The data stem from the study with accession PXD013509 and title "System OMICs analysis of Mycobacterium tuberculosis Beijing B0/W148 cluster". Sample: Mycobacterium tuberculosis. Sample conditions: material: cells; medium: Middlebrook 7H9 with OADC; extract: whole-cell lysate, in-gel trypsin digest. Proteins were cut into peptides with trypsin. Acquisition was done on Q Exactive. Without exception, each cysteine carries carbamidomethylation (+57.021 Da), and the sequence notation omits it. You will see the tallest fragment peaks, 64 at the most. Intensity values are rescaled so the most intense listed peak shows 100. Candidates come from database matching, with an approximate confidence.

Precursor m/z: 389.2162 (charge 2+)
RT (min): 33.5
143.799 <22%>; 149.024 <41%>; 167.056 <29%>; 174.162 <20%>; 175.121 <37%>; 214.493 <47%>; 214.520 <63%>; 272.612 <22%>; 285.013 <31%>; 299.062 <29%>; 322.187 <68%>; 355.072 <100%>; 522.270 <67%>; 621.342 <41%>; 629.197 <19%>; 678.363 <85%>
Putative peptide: VGVAEFR - very high, 99%
Modified residues: none; Formula: C35H56N10O10; Calculated mass: 776.4181 Da; Mass error: -0.3 ppm; Backbone bonds with an ion: 5 of 6
What each peak is:
175.121 → y1
322.187 → y2
522.270 → y4
621.342 → y5
678.363 → y6